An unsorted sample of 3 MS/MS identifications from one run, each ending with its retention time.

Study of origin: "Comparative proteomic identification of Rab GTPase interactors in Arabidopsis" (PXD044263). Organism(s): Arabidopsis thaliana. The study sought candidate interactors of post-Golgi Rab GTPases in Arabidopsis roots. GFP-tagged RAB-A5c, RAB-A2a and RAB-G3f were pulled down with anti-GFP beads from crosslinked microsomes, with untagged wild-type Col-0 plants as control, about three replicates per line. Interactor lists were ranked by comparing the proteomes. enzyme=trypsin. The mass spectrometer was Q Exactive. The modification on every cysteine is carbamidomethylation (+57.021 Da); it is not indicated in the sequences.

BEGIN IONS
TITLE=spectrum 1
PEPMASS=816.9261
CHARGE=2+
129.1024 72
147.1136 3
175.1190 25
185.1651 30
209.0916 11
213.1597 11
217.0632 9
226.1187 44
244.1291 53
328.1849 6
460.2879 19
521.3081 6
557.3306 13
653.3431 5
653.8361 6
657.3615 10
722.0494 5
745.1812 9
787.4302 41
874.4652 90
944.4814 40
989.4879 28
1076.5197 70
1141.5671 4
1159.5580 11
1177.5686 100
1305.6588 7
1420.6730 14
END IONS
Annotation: y1 at 175.1190 | y4 at 460.2879 | y7 at 787.4302 | y8 at 874.4652 | y9 at 989.4879 | y10 at 1076.5197 | y11 at 1177.5686 | y12 at 1305.6588 | b2 at 213.1597 | b3 at 328.1849 | b5 at 557.3306 | y11-H2O at 1159.5580 | a2 at 185.1651 | internal-DK at 244.1291
Candidates, best first: {"VLDKTSDSPTEATLR": 0.99}
RT: 36.0 min

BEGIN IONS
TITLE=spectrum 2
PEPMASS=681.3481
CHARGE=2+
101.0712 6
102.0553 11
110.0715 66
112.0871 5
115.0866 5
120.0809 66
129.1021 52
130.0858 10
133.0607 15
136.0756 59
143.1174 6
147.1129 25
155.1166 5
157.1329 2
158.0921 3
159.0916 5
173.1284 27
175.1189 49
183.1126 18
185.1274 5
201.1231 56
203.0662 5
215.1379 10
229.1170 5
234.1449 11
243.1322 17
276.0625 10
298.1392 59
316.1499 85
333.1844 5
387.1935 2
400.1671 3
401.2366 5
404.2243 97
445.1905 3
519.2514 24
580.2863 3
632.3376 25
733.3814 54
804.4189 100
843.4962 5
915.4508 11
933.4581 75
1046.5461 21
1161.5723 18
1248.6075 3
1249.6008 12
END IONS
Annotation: y1 at 175.1189 | y3 at 333.1844 | y4 at 404.2243 | y5 at 519.2514 | y6 at 632.3376 | y7 at 733.3814 | y8 at 804.4189 | y9 at 933.4581 | y10 at 1046.5461 | y11 at 1161.5723 | y12 at 1248.6075 | b2 at 201.1231 | b3 at 316.1499 | y1-NH3 at 158.0921 | y4-NH3 at 387.1935 | y9-H2O at 915.4508 | b2-H2O at 183.1126 | b3-H2O at 298.1392 | a2 at 173.1284 | internal-SD at 203.0662 | internal-TL at 215.1379 | internal-DL at 229.1170 | internal-LE at 243.1322 | internal-SDLE at 445.1905 | imm(E) at 102.0553 | imm(R-NH3) at 112.0871
Candidates, best first: {"LSDLEATLDAGTR": 0.99}
RT: 55.0 min

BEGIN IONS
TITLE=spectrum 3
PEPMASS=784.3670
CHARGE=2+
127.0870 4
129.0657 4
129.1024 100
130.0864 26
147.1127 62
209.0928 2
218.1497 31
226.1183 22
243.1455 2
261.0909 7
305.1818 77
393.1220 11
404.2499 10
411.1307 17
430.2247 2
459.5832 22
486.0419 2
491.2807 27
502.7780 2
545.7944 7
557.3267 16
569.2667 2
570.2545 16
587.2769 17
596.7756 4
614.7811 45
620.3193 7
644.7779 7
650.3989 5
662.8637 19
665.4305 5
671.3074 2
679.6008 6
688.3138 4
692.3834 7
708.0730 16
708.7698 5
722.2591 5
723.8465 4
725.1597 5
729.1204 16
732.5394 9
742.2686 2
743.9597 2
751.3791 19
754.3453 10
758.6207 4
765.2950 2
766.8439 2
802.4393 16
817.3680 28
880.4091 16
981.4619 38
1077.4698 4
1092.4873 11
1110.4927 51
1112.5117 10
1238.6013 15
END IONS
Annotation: y1 at 147.1127 | y2 at 218.1497 | y3 at 305.1818 | y4 at 404.2499 | y5 at 491.2807 | y6 at 620.3193 | y8 at 880.4091 | y9 at 981.4619 | y10 at 1110.4927 | y11 at 1238.6013 | b2 at 129.0657 | b6 at 587.2769 | b8 at 817.3680 | y1-H2O at 129.1024 | y1-NH3 at 130.0864 | y10-H2O at 1092.4873 | b6-H2O at 569.2667 | b6-NH3 at 570.2545 | b7-NH3 at 671.3074 | internal-NK at 243.1455 | internal-EM at 261.0909
Candidates, best first: {"AGSNKETEMESVSAK": 0.99}
RT: 25.7 min